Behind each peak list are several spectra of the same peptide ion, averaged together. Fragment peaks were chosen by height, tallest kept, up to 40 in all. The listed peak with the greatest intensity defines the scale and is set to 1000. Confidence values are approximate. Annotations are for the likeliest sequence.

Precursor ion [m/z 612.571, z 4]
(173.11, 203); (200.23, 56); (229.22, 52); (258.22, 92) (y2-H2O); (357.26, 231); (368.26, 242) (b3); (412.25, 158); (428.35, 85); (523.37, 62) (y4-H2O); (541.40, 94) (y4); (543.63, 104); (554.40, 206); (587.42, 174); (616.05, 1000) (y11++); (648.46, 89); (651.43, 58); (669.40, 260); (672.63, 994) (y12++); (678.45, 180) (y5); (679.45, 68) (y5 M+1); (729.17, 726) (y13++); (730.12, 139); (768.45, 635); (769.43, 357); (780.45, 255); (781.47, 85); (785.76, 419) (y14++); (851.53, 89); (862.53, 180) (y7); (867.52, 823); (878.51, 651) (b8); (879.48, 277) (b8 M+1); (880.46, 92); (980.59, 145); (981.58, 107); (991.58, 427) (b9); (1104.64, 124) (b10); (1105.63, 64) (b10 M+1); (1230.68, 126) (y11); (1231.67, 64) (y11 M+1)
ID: MVHPGQEVIIISGSHALHQHEK - 90%
Mods: none | Molecular formula: C107H171N33O31S | Explained intensity: 57% | Residues the ladder does not order: M1-H3, P4-V8, S12-H15, A16-L17, Q19-K22

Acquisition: Sample: Zea mays. For these spectra the fragmentation method was HCD. MS2 resolution: low (0.5 m/z tolerance).